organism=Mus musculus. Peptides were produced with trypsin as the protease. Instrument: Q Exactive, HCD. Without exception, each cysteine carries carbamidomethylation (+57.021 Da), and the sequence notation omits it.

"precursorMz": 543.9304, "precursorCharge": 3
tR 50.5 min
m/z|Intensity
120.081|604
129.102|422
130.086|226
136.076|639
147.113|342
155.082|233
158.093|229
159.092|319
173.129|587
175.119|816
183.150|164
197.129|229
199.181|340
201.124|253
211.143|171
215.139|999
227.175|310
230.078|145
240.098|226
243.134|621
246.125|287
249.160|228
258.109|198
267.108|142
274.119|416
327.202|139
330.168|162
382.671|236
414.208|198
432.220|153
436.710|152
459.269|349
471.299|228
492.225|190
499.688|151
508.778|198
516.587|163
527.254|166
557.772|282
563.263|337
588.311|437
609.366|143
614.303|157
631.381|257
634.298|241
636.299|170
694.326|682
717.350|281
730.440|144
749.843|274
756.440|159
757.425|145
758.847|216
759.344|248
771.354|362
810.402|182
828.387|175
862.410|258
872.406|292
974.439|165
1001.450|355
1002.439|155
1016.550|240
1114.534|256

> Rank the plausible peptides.
IESWLETHAMQER
Reliability: 99%

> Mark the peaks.
- y1-NH3, 158.093
- imm. W, 159.092
- y1, 175.119
- a2, 215.139
- b2, 243.134
- b3, 330.168
- y3-H2O, 414.208
- y3, 432.220
- y7(2+), 436.710
- y8-H2O(2+), 492.225
- y9(2+), 557.772
- y4, 563.263
- y5, 634.298
- y11(2+), 694.326
- y12-H2O(2+), 749.843
- y12(2+), 758.847
- y12(2+) isotope, 759.344
- y6, 771.354
- y7, 872.406
- y8, 1001.450
- y9, 1114.534

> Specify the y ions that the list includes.
y1, y3, y4, y5, y6, y7, y8, y9, y11 and y12.

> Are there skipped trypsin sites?
The peptide contains none.